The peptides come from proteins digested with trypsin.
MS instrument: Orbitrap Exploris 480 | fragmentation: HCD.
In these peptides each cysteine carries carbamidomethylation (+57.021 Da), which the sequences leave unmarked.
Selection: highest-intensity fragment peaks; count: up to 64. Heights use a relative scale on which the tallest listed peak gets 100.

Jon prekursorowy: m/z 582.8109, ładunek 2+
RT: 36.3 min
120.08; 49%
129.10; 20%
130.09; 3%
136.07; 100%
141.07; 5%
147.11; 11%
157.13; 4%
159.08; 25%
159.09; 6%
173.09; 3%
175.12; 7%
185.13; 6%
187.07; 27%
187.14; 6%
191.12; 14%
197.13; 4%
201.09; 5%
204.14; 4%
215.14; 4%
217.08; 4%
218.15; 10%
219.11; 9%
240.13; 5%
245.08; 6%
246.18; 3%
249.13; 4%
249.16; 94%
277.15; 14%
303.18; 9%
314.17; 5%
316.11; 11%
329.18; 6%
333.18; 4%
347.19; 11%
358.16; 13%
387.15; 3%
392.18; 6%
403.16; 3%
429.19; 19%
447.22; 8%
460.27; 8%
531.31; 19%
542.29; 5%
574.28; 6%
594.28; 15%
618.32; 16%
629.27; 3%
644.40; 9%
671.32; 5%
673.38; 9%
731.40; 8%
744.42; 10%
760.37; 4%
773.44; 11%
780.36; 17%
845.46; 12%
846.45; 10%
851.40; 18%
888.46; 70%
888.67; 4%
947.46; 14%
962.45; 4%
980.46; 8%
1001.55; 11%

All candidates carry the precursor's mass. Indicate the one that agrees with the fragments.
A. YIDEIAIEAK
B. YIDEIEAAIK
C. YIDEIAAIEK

A, peptide YIDEIAIEAK. Matched b and y ions by option: 12 for A, 8 for B and 9 for C.

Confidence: confident
Identified fragments: 129.10 = y1-H2O, 130.09 = y1-NH3, 136.07 = immonium Y, 147.11 = y1, 157.13 = int IA-CO, 173.09 = int EA-CO, 185.13 = int IA, 201.09 = int EA, 217.08 = int DE-CO, 218.15 = y2, 245.08 = int DE, 249.16 = a2, 277.15 = b2, 314.17 = int EIA, 329.18 = y3-H2O, 347.19 = y3, 358.16 = int IDE, 392.18 = b3, 429.19 = int DEIA, 460.27 = y4, 531.31 = y5, 574.28 = parent-NH3++, 644.40 = y6, 773.44 = y7, 888.46 = y8, 947.46 = b8, 1001.55 = y9